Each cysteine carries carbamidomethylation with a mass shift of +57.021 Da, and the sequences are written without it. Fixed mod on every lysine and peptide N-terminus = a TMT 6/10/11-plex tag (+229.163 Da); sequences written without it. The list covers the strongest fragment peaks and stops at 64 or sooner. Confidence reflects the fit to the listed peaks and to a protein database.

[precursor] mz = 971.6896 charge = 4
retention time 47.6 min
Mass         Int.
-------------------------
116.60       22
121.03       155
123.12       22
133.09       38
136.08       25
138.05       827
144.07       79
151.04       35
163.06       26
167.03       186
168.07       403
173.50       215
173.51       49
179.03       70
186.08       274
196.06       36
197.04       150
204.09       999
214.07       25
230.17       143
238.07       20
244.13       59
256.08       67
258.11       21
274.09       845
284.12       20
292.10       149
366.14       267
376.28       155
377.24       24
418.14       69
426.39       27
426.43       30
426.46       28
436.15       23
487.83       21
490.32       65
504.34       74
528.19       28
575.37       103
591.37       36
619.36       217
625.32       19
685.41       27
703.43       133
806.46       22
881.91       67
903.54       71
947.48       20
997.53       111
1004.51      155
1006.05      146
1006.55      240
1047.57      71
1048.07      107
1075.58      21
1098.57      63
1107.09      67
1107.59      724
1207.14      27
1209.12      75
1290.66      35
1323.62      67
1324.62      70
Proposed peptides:
1. FLEPYN(+1872.65)DSIQAQK	probable
Modifications: an N-glycan of composition HexNAc3Hex6NeuAc1 on N6
Error: -1.0 ppm
Share of listed intensity explained: 73%
Cleavages seen: 8 of 12
Stretches of unproven order: P4-D7, S8-I9
Identified fragments: 136.08 -> Y immonium, 138.05 -> oxonium HexNAc fragment, 144.07 -> oxonium HexNAc fragment, 168.07 -> oxonium HexNAc-2H2O, 186.08 -> oxonium HexNAc-H2O, 204.09 -> oxonium HexNAc, 230.17 -> cleaved tag, 274.09 -> oxonium NeuAc-H2O, 292.10 -> oxonium NeuAc, 366.14 -> oxonium HexHexNAc, 376.28 -> y1, 377.24 -> b1, 490.32 -> b2, 504.34 -> y2, 528.19 -> oxonium Hex2HexNAc, 575.37 -> y3, 591.37 -> a3, 619.36 -> b3, 703.43 -> y4, 903.54 -> y6, 1006.05 -> Y0(2+), 1006.55 -> Y0(2+) isotope, 1107.59 -> Y1(2+), 1209.12 -> Y2(2+), 1290.66 -> b9-H2O

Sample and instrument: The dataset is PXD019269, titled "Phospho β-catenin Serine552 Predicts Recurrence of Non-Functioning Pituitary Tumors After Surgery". In terms of species, the sample is from Homo sapiens. Sample details: material: pituitary tumour tissue; clinical group: non-functioning pituitary tumour; extract: TiO2 phosphopeptide enrichment; tmt channels: non-invasive/non-recurrent (126), invasive (127, 129), recurrent (130); fraction: bRPLC fraction 8. Digest: trypsin. Mass spectrometer: LTQ Orbitrap. Fragmentation method: HCD.